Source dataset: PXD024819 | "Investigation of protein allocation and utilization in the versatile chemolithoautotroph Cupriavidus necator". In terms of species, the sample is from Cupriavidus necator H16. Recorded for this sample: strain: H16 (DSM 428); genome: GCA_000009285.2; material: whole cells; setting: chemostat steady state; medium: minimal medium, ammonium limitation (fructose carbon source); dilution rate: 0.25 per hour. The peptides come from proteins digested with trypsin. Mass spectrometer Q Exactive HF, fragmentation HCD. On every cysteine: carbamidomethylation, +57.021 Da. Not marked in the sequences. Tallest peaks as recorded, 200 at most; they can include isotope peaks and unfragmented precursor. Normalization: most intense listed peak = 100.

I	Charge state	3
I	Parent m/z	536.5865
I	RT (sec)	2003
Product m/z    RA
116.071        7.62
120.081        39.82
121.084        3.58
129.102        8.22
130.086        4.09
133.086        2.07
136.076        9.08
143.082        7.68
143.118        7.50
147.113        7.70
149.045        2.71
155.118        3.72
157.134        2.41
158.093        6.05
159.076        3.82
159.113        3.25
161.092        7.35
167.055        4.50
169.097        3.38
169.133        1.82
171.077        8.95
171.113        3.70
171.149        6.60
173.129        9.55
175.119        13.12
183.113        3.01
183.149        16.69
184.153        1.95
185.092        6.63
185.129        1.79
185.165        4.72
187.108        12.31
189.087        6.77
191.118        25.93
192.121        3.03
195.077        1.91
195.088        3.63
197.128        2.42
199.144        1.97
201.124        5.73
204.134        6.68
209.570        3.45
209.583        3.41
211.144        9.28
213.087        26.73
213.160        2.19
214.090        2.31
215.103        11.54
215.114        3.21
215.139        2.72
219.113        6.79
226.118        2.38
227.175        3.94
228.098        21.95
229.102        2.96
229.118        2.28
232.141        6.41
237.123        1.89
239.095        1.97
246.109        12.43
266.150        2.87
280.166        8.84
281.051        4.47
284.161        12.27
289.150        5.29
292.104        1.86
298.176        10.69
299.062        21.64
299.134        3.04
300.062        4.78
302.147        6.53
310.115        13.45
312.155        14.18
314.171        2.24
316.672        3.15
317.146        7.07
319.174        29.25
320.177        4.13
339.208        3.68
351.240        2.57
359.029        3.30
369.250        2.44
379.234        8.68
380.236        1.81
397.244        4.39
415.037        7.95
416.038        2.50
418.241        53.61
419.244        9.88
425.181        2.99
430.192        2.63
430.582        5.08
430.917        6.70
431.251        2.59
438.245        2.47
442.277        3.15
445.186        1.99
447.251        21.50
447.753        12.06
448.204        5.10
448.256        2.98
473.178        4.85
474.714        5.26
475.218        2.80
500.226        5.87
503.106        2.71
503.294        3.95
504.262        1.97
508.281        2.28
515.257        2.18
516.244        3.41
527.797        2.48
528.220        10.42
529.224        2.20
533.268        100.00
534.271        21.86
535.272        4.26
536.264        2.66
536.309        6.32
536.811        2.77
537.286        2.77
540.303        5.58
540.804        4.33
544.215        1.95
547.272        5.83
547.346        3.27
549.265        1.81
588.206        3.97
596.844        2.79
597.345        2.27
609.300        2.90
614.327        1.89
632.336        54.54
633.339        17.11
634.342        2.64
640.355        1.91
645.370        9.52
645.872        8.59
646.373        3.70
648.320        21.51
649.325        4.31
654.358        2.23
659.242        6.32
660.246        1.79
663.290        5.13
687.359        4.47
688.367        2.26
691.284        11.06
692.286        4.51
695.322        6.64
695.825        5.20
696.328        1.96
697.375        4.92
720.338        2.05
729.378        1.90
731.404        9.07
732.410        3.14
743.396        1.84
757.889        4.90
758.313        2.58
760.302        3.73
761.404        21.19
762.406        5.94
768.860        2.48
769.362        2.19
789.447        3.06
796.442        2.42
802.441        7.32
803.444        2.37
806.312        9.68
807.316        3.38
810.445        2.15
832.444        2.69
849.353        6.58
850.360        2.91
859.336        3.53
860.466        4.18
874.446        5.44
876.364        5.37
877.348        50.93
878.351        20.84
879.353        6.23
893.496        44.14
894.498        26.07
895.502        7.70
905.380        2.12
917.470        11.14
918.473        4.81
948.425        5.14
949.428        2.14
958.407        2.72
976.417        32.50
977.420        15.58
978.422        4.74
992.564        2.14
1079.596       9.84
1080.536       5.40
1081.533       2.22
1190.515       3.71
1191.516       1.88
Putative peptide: AFDGHYN[Deamidated]AVVDVSGR, 0.99
Mods: deamidation on N7
Monoisotopic mass: 1606.7376 Da
Precursor error: +0.1 ppm
Intensity explained: 51%
Precursor neutral mass: 1606.738 Da
Annotated peaks:
- imm F, 120.08
- imm F isotope, 121.08
- imm Y, 136.08
- int. AV-CO, 143.12
- y1-NH3+, 158.09
- int. VS-CO, 159.11
- int. VS-H2O, 169.10
- int. AV, 171.11
- int. VV-CO, 171.15
- y1+, 175.12
- int. VS, 187.11
- a2+, 191.12
- a2+ isotope, 192.12
- int. GH, 195.09
- int. VV, 199.14
- int. VD, 215.10
- y2-NH3+, 215.11
- b2+, 219.11
- y2+, 232.14
- y3-NH3+, 302.15
- int. DGH, 310.12
- int. VVD, 314.17
- y6++, 316.67
- y3+, 319.17
- y3+ isotope, 320.18
- y4+, 418.24
- y4+ isotope, 419.24
- int. DGHY, 473.18
- a5+, 500.23
- y5-H2O+, 515.26
- y5-NH3+, 516.24
- b5+, 528.22
- b5+ isotope, 529.22
- y5+, 533.27
- y5+ isotope, 534.27
- y5+ 2nd isotope, 535.27
- y11++, 609.30
- y6-H2O+, 614.33
- y6+, 632.34
- y6+ isotope, 633.34
- y6+ 2nd isotope, 634.34
- a6+, 663.29
- b6+, 691.28
- b6+ isotope, 692.29
- y13++, 695.32
- y13++ isotope, 695.83
- y13++ 2nd isotope, 696.33
- y7+, 731.40
- y7+ isotope, 732.41
- y14++, 768.86
- y14++ isotope, 769.36
- y8+, 802.44
- y8+ isotope, 803.44
- b7+, 806.31
- b7+ isotope, 807.32
- a8+, 849.35
- a8+ isotope, 850.36
- b8-H2O+, 859.34
- b8+, 877.35
- b8+ isotope, 878.35
- b8+ 2nd isotope, 879.35
- y9+, 917.47
- y9+ isotope, 918.47
- a9+, 948.43
- a9+ isotope, 949.43
- b9-H2O+, 958.41
- b9+, 976.42
- b9+ isotope, 977.42
- b9+ 2nd isotope, 978.42
- y10+, 1080.54
- y10+ isotope, 1081.53
- b11+, 1190.52
- b11+ isotope, 1191.52